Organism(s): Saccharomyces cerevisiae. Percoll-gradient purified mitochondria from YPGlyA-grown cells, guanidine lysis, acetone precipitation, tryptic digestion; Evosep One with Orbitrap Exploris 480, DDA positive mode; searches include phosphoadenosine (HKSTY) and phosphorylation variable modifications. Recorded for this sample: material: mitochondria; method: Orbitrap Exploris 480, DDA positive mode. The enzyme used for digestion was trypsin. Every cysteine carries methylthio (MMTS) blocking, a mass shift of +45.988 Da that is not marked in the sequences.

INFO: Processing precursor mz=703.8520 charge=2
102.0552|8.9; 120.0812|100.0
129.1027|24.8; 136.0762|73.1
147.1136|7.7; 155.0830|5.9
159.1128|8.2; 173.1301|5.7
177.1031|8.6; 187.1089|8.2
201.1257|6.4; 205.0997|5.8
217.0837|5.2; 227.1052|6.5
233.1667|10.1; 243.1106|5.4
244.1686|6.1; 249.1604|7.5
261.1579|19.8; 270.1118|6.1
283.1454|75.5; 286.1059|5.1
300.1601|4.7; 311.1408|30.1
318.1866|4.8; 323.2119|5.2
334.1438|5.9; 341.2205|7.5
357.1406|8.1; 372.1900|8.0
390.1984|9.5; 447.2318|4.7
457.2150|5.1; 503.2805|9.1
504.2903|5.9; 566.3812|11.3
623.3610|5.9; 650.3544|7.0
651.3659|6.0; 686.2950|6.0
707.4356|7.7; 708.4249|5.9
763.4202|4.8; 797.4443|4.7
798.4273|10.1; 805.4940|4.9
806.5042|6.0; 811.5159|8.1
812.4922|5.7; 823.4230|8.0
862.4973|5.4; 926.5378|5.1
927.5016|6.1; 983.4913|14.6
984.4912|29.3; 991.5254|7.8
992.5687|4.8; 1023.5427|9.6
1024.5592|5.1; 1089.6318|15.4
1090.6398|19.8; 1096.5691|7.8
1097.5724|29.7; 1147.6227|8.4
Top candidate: FYLGEFFIENK
Confidence: 0.99
Monoisotopic mass: 1405.6918 Da; Precursor mass error: -1.7 ppm; Matched intensity: 51%; Backbone bonds with an ion: 7 of 10; Source protein: Intermembrane lipid transfer protein VPS13 (VPS13, Q07878); Position in protein: 1242-1252; Observed mass: 1405.689 Da
Labelled peaks:
102.0552|8.9 (imm. E); 120.0812|100.0 (imm. F)
129.1027|24.8 (y1-18); 136.0762|73.1 (imm. Y)
147.1136|7.7 (y1); 155.0830|5.9 (unassigned)
159.1128|8.2 (unassigned); 173.1301|5.7 (unassigned)
177.1031|8.6 (unassigned); 187.1089|8.2 (unassigned)
201.1257|6.4 (unassigned); 205.0997|5.8 (unassigned)
217.0837|5.2 (unassigned); 227.1052|6.5 (unassigned)
233.1667|10.1 (unassigned); 243.1106|5.4 (unassigned)
244.1686|6.1 (unassigned); 249.1604|7.5 (unassigned)
261.1579|19.8 (y2); 270.1118|6.1 (unassigned)
283.1454|75.5 (a2); 286.1059|5.1 (unassigned)
300.1601|4.7 (unassigned); 311.1408|30.1 (b2)
318.1866|4.8 (unassigned); 323.2119|5.2 (unassigned)
334.1438|5.9 (internal GEF); 341.2205|7.5 (unassigned)
357.1406|8.1 (unassigned); 372.1900|8.0 (y3-18)
390.1984|9.5 (y3); 447.2318|4.7 (unassigned)
457.2150|5.1 (unassigned); 503.2805|9.1 (y4)
504.2903|5.9 (unassigned); 566.3812|11.3 (unassigned)
623.3610|5.9 (unassigned); 650.3544|7.0 (y5)
651.3659|6.0 (unassigned); 686.2950|6.0 (unassigned)
707.4356|7.7 (unassigned); 708.4249|5.9 (unassigned)
763.4202|4.8 (unassigned); 797.4443|4.7 (unassigned)
798.4273|10.1 (unassigned); 805.4940|4.9 (unassigned)
806.5042|6.0 (unassigned); 811.5159|8.1 (unassigned)
812.4922|5.7 (unassigned); 823.4230|8.0 (unassigned)
862.4973|5.4 (unassigned); 926.5378|5.1 (unassigned)
927.5016|6.1 (unassigned); 983.4913|14.6 (y8)
984.4912|29.3 (unassigned); 991.5254|7.8 (unassigned)
992.5687|4.8 (unassigned); 1023.5427|9.6 (unassigned)
1024.5592|5.1 (unassigned); 1089.6318|15.4 (unassigned)
1090.6398|19.8 (unassigned); 1096.5691|7.8 (y9)
1097.5724|29.7 (unassigned); 1147.6227|8.4 (unassigned)